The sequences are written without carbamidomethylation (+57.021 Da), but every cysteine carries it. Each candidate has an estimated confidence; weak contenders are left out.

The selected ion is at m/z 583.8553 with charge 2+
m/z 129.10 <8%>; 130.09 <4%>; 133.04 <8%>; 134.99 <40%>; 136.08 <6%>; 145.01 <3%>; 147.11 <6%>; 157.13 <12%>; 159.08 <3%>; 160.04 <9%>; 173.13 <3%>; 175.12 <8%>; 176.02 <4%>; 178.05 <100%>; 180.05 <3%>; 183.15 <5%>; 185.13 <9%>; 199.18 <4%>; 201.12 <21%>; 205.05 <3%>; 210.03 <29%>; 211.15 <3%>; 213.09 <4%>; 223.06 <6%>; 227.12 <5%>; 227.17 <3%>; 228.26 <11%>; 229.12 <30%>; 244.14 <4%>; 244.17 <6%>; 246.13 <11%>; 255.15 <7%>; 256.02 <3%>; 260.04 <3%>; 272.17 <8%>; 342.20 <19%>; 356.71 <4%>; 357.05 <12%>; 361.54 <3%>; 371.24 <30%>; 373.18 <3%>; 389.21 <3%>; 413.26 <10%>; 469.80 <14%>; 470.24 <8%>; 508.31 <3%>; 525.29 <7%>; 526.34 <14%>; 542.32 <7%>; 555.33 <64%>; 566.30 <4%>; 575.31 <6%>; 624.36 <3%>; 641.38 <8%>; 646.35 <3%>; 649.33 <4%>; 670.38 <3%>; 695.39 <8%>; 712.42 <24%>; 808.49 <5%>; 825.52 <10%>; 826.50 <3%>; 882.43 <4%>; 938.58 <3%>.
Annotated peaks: 175.12 y1 +R | 272.17 y2 +P | 542.32 y5 +GGR | 641.38 y6 +V | 712.42 y7 +A | 356.71 y7++ | 825.52 y8 +I | 413.26 y8++ | 938.58 y9 +L | 469.80 y9++ | 526.34 y10++ +I | 229.12 b2 +DI | 342.20 b3 +L | 255.15 y2-NH3 | 525.29 y5-NH3 | 624.36 y6-NH3 | 695.39 y7-NH3 | 808.49 y8-NH3 | 508.31 b5-H2O | 201.12 a2
Best hit: DILIAVGGRPR
Probability: 0.99
Chemical formula: C51H91N17O14; Calculated mass: 1165.6931 Da; Bonds covered: 8 of 10; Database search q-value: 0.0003

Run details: Sample source (organism): Temnothorax nylanderi. Haemolymph in ammonium bicarbonate, reduced (DTT), alkylated (iodoacetamide), LysC/trypsin digested, C18 StageTip; nanoLC 50 cm C18, 90 min gradient, Orbitrap Exploris 480 Top20 DDA with HCD. Digest: trypsin. Fragmentation was carried out by HCD.